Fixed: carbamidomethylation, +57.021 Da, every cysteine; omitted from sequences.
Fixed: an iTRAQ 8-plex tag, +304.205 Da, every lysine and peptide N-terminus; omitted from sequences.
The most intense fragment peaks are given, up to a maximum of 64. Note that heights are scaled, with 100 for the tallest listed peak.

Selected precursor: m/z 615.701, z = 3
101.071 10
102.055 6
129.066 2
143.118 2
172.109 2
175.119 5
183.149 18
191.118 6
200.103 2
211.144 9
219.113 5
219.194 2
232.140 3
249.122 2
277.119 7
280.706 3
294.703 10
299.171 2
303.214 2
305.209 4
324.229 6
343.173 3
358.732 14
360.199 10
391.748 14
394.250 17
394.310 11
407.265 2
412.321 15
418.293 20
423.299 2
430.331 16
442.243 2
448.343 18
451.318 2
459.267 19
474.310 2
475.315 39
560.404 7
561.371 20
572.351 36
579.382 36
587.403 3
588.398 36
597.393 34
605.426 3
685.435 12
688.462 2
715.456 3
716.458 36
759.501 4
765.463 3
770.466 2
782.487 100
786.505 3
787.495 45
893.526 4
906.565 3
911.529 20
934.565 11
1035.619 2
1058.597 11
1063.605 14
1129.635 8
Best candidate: LGIQAFEPILVQGR (confidence 0.99)
PTMs: only the fixed ones; Formula: C78[13C]7H141N22[15N]O22; Monoisotopic mass: 1844.0827 Da; Bond coverage: 13 of 13; Protein match: DNA-directed RNA polymerase subunit beta' (rpoC1, A0T0D8); Position in protein: 512-525; Taxon: Phaeodactylum tricornutum
Peaks accounted for: 101.071 imm(Q) | 102.055 imm(E) | 172.109 internal QA-CO | 175.119 y1 | 183.149 internal PI-CO | 191.118 internal AF-CO | 200.103 internal QA | 211.144 internal PI | 219.113 internal AF | 232.140 y2 | 249.122 internal FE-CO | 277.119 internal FE | 299.171 internal GIQ | 324.229 internal PIL | 343.173 y3-NH3 | 360.199 y3 | 391.748 y7++ | 418.293 b1 | 423.299 internal PILV | 442.243 y4-NH3 | 459.267 y4 | 475.315 b2 | 560.404 a3 | 572.351 y5 | 588.398 b3 | 685.435 y6 | 688.462 a4 | 716.458 b4 | 759.501 a5 | 765.463 y7-NH3 | 770.466 b5-NH3 | 782.487 y7 | 787.495 b5 | 893.526 y8-H2O | 906.565 a6 | 911.529 y8 | 934.565 b6 | 1035.619 a7 | 1058.597 y9 | 1063.605 b7 | 1129.635 y10

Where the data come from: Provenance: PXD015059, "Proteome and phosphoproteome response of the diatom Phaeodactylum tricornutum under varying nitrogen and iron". The origin of the sample is Phaeodactylum tricornutum. Conditions of this sample: material: cells. Protease: trypsin. MS instrument: LTQ Orbitrap Velos.